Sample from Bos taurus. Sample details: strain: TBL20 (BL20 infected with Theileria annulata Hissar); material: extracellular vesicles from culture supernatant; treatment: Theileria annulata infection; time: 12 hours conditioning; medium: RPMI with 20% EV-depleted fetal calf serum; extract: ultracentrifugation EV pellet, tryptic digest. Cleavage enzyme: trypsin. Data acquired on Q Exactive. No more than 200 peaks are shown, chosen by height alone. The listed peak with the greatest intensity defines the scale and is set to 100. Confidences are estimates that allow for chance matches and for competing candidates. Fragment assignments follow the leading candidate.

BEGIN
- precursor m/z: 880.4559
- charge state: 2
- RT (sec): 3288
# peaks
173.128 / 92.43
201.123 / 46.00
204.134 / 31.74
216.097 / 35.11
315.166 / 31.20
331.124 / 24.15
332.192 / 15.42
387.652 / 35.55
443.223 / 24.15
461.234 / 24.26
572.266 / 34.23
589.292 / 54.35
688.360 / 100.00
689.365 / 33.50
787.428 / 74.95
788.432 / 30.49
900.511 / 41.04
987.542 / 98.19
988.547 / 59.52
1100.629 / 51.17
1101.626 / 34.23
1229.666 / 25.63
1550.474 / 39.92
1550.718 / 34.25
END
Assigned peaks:
- y6, 688.360
- y9, 987.542
- a2, 173.128
- y7, 787.428
- y9 isotope, 988.547
- y5, 589.292
- y10, 1100.629
- b2, 201.123
- y8, 900.511
- internal NT, 216.097
- y5-NH3, 572.266
- y10 isotope, 1101.626
- y6 isotope, 689.365
- y2, 204.134
- y3-NH3, 315.166
- y7 isotope, 788.432
- y11, 1229.666
- y4, 461.234
- internal DNT, 331.124
- y4-H2O, 443.223
- y3, 332.192
Possible peptides: {"SLDNTELSLVVQEQGK": "secure, 99%"}
Molecular formula: C74H126N20O29; Precursor error: -1.5 ppm; Explained intensity: 90%; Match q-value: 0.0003